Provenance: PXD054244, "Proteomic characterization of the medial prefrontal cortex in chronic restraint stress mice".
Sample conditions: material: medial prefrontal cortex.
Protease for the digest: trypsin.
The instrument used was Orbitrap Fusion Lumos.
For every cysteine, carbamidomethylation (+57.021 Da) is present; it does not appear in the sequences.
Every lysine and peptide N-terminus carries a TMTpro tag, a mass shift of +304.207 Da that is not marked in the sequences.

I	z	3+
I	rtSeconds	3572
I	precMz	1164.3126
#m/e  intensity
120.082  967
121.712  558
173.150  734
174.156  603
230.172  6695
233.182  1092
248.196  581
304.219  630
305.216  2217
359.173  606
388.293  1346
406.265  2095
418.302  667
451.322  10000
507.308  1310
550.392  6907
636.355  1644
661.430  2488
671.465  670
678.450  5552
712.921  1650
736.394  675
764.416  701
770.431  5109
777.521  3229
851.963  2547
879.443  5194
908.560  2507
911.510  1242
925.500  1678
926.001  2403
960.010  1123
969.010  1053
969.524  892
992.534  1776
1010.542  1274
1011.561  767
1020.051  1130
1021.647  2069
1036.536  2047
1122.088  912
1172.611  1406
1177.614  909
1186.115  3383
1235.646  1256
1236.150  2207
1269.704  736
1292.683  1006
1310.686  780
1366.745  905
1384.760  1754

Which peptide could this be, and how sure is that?
1. TTEQDLKDYFSTFGEVLMVQVK	0.99

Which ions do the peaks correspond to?
451.322 -> y1, 550.392 -> y2, 678.450 -> y3, 879.443 -> b5, 770.431 -> b8 2+, 1186.115 -> b15 2+, 777.521 -> y4, 851.963 -> b9 2+, 908.560 -> y5, 661.430 -> y3-NH3, 926.001 -> b10 2+ isotope, 305.216 -> tag ion, 1236.150 -> b16 2+ isotope, 406.265 -> b1, 1021.647 -> y6, 992.534 -> b6, 925.500 -> b10 2+, 712.921 -> b7 2+, 636.355 -> b3, 507.308 -> b2, 1010.542 -> b12-H2O 2+, 1235.646 -> b16 2+, 960.010 -> b11-H2O 2+, 969.010 -> b11 2+, 120.082 -> imm F, 764.416 -> b4

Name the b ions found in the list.
b1, b2, b3, b4, b5, b6, b7, b8, b9, b10, b11, b15 and b16.

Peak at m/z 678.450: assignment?
The ion at m/z 678.450 is y3, corresponding to the last 3 residues (QVK), charge 1+.